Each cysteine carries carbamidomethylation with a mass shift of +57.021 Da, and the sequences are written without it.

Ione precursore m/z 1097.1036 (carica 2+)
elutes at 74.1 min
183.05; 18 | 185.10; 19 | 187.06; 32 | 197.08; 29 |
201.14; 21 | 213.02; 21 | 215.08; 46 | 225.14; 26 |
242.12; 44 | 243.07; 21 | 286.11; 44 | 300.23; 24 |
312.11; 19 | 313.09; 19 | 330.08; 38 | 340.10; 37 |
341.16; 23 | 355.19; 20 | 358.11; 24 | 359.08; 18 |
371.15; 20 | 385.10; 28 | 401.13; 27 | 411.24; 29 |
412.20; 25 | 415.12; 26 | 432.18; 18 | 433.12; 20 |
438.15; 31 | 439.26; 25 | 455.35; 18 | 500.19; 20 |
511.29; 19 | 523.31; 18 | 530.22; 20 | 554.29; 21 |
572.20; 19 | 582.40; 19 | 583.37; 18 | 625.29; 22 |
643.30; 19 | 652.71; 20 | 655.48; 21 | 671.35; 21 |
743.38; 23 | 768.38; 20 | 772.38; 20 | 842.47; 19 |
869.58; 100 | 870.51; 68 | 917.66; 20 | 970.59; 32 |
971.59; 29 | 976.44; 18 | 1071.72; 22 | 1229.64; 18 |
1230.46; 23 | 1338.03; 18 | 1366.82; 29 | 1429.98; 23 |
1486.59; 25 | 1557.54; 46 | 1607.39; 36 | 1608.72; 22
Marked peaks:
  286.11 y2 +MK[Label:13C(6)15N(2)]
  433.12 y3 +F
  917.66 y7
  1366.82 y11
  1608.72 y13 +EI
  976.44 y16++ +LET
  242.12 b2 +LQ
  355.19 b3 +L
  415.12 y3-H2O
  225.14 b2-NH3
Candidate peptides:
* LQLETEIEALK[Label:13C(6)15N(2)]EELLFMK[Label:13C(6)15N(2)], uncertain
Precursor neutral mass: 2192.193 Da

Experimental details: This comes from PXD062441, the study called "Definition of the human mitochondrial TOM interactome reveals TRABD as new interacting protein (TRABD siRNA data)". Source organism: Homo sapiens. Experimental condition: strain: HEK293 Flp-In T-REx; material: whole cell lysate; medium: SILAC DMEM high glucose with 10% dialyzed FBS; time: 72 h after siRNA transfection; silac mix: TRABD siRNA versus non-targeting siRNA. Digestion: trypsin. How were the spectra acquired? On Orbitrap Ascend, using HCD. Fragment masses are of low resolution, good to about 0.5 m/z.